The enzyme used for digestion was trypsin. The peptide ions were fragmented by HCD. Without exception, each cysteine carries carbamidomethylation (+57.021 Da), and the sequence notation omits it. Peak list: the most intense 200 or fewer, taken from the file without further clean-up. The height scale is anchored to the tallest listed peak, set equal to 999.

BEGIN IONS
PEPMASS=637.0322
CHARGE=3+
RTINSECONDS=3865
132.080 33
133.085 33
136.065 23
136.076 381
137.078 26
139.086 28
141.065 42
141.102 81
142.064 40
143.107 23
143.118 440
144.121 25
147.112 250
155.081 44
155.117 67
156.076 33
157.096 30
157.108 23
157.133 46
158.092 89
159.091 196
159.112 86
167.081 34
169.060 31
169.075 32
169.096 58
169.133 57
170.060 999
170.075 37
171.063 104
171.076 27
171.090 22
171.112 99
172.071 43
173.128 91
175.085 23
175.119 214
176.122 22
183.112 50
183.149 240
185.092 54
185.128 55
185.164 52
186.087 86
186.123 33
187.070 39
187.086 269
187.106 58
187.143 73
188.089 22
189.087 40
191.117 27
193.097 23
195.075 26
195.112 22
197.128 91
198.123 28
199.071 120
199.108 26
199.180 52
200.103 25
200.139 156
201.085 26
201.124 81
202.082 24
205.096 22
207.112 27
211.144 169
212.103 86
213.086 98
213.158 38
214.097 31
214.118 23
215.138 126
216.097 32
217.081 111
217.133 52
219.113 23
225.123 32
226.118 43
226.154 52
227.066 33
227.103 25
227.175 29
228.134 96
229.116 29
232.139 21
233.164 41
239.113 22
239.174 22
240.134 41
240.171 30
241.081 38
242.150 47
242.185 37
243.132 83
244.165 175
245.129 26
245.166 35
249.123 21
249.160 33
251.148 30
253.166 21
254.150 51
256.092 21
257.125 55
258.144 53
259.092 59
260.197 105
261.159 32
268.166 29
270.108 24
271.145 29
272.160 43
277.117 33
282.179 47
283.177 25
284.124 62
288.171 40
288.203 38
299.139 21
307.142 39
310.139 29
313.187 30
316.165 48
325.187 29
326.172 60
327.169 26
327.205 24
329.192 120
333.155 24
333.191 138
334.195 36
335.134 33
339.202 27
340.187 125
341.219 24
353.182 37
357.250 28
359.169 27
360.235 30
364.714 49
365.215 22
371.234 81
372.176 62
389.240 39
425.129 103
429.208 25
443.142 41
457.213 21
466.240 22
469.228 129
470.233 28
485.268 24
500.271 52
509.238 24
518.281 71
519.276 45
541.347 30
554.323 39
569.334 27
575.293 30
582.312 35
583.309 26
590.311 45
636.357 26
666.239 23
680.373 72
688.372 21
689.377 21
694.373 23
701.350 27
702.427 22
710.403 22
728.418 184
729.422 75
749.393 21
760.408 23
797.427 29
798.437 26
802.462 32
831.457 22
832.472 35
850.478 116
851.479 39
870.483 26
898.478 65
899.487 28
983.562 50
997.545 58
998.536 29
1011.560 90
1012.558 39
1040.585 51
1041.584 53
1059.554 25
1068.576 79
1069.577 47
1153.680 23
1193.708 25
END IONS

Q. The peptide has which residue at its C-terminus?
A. Lysine, symbol K.

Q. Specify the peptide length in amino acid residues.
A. 17 residues in total.

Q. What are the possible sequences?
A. GITLRPPDFALPIEELK, very strong, 99%

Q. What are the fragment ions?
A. a2 = 143.118, y1 = 147.112, y6 = 728.418, a3 = 244.165, PIEE internal = 469.228, PIE internal = 340.187, b8 = 850.478, y2 = 260.197, b2 = 171.112, b10 = 1068.576, y6 M+1 = 729.422, y4 = 518.281, IEE internal = 372.176, b9 = 997.545, a10 M+1 = 1041.584, y4-H2O = 500.271, b3-H2O = 254.150, a10 = 1040.585, y6^2 = 364.714, b10 M+1 = 1069.577, ALP internal = 282.179, b3 = 272.160, y3 = 389.240, b8 M+1 = 851.479, y2-H2O = 242.185, a3 M+1 = 245.166, PIEEL internal = 582.312, b8-H2O = 832.472, b5 = 541.347, PPD internal = 310.139, PIEE internal M+1 = 470.233, a2 M+1 = 144.121, y6-H2O = 710.403, y6^2 M+1 = 365.215, RPPD internal = 466.240